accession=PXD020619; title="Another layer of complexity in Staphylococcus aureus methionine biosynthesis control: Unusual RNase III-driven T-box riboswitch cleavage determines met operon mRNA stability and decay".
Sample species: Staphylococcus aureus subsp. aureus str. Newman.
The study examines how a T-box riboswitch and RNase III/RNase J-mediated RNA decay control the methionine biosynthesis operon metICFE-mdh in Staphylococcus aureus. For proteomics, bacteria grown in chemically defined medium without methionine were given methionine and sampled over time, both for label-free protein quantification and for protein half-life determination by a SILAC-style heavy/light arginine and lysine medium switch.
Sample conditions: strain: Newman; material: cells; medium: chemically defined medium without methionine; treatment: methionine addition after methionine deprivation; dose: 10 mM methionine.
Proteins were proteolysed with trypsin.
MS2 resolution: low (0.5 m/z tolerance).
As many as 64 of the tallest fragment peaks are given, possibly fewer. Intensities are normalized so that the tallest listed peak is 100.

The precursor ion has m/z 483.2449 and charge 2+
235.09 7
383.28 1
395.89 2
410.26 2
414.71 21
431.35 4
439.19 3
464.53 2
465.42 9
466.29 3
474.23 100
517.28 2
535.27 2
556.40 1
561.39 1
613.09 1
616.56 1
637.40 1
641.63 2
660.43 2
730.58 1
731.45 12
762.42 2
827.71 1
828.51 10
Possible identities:
1. HPANDFVR[+10.0083], 0.99
Modified residues: a heavy SILAC label on R8
Molecular formula: C36[13C]6H62N10[15N]4O12
Monoisotopic mass: 964.4754 Da
Matched intensity: 82%
Backbone bonds with an ion: 4 of 7
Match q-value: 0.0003
Protein: Quaternary amine transport ATP-binding protein (opuCA, A0A0H3KAE1)
Protein's organism: Staphylococcus aureus
Residues the ladder does not order: N4-D5, F6-R8
Peak labels: {"y3": 431.35, "y5": 660.43, "y6": 731.45, "y7": 828.51, "y7++": 414.71, "b2": 235.09, "b5": 535.27, "b5-H2O": 517.28, "precursor-H2O++": 474.23}